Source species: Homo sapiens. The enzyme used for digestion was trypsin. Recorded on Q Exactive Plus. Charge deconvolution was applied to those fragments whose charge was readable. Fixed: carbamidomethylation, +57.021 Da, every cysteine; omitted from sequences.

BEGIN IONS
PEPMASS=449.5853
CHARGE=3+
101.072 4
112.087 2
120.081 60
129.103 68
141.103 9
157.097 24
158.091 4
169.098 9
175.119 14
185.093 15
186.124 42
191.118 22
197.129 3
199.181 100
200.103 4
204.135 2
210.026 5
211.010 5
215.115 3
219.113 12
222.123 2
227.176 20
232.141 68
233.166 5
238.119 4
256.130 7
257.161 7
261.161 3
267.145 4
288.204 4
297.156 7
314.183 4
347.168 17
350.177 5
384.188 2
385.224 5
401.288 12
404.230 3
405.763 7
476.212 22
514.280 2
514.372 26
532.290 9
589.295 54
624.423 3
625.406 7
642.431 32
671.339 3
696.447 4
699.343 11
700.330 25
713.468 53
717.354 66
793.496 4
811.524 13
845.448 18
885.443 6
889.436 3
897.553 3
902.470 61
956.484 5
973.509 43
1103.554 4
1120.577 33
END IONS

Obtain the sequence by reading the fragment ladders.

In neutral form, the 3+ precursor at m/z 449.5853 has a mass of 1345.734 Da.

Stepping through the y ions from the C-terminus, beginning from water plus a proton (19.018):
y1 175.119: +156.101 = R
y2 232.141: +57.022 = G
y3 347.168: +115.027 = D
y4 476.212: +129.044 = E
y5 589.295: +113.083 = L/I
y6 717.354: +128.059 = Q
y7 845.448: +128.094 = K
y8 902.470: +57.022 = G
y9 973.509: +71.039 = A
y10 1120.577: +147.068 = F
Remaining mass between the last y ion and MH+: 226.16 = possibly L/I + L/I

So far the sequence reads [226.16 Da]FAGKQLEDGR, with masses in place of the unread parts. L stands for leucine or isoleucine, which have the same mass.

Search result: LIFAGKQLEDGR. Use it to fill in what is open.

226.16 Da is LI, whose residues add up to 226.168.
Peptide mass: 1345.735 Da (calculated).

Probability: 99%
Peak annotations:
101.072,Q immonium
112.087,R-NH3 immonium
120.081,F immonium
158.091,y1-NH3
175.119,y1
186.124,internal-GK
191.118,internal-FA-CO
199.181,a2
215.115,y2-NH3
219.113,internal-FA
227.176,b2
232.141,y2
233.166,internal-IF-CO
257.161,internal-KQ
261.161,internal-IF
314.183,internal-GKQ
347.168,y3
350.177,y6-H2O²⁺
404.230,internal-FAGK
476.212,y4
589.295,y5
699.343,y6-H2O
700.330,y6-NH3
717.354,y6
845.448,y7
885.443,y8-NH3
902.470,y8
956.484,y9-NH3
973.509,y9
1103.554,y10-NH3
1120.577,y10